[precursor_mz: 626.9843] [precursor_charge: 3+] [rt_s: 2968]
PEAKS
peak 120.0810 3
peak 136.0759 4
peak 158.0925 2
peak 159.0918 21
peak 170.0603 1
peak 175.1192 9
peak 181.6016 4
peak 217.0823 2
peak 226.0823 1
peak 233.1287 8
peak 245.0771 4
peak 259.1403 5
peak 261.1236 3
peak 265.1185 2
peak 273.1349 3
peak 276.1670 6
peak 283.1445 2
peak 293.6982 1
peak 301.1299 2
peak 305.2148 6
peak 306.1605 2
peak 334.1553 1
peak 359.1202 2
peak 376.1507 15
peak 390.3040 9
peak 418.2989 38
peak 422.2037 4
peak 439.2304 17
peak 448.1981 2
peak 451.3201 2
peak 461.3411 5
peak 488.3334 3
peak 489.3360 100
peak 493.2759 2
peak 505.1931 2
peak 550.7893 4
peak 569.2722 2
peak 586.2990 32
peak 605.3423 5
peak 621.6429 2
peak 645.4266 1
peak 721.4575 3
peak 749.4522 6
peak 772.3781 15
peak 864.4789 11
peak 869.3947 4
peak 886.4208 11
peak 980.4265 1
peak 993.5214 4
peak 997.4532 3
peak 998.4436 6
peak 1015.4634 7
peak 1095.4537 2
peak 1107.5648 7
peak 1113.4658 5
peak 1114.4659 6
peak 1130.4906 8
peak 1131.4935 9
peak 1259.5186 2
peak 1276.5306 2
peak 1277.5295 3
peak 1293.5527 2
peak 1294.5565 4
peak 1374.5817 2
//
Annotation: [(120.0810, "imm(F)"), (136.0759, "imm(Y)"), (158.0925, "y1-NH3"), (159.0918, "imm(W)"), (175.1192, "y1"), (217.0823, "DE-CO internal"), (233.1287, "PY-CO internal"), (245.0771, "DE internal"), (259.1403, "y2-NH3"), (261.1236, "PY internal"), (265.1185, "YT internal"), (273.1349, "NW-CO internal"), (276.1670, "y2"), (301.1299, "NW internal"), (305.2148, "cleaved tag"), (306.1605, "WF-CO internal"), (334.1553, "WF internal"), (359.1202, "DEN internal"), (376.1507, "PYD internal"), (390.3040, "a1"), (418.2989, "b1"), (422.2037, "y3-NH3"), (439.2304, "y3"), (448.1981, "NWF internal"), (461.3411, "a2"), (489.3360, "b2"), (505.1931, "PYDE internal"), (569.2722, "y4-NH3"), (586.2990, "y4"), (721.4575, "a4"), (749.4522, "b4"), (772.3781, "y5"), (864.4789, "b5"), (869.3947, "y6-NH3"), (886.4208, "y6"), (993.5214, "b6"), (997.4532, "y7-H2O"), (998.4436, "y7-NH3"), (1015.4634, "y7"), (1107.5648, "b7"), (1113.4658, "y8-NH3"), (1114.4659, "y8-NH3 13C"), (1130.4906, "y8"), (1131.4935, "y8 13C"), (1276.5306, "y9-NH3"), (1277.5295, "y9-NH3 13C"), (1293.5527, "y9")]
Suggested sequence: [TMTpro]-LAPYDENWFYTR - almost certain, 99%
Chemical formula: C83[13C]7H124N18[15N]2O24
Error: +2.0 ppm
Bond coverage: 11 of 11
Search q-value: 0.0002
Protein: Small ribosomal subunit protein eS19 (Rps19, Q9CZX8)
Observed mass: 1877.931 Da
Termini: one end was not made by the enzyme
Order not fixed by the main ion series: none

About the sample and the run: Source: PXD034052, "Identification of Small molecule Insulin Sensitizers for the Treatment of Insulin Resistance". Taxonomy: Mus musculus. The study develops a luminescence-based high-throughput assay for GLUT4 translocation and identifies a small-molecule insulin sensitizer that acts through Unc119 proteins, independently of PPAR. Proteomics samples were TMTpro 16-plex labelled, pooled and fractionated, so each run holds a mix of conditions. Sample details: multiplex: pooled TMTpro-16plex channels of mixed experimental conditions. Protease for the digest: trypsin. Fragmentation: HCD; instrument: Orbitrap Eclipse.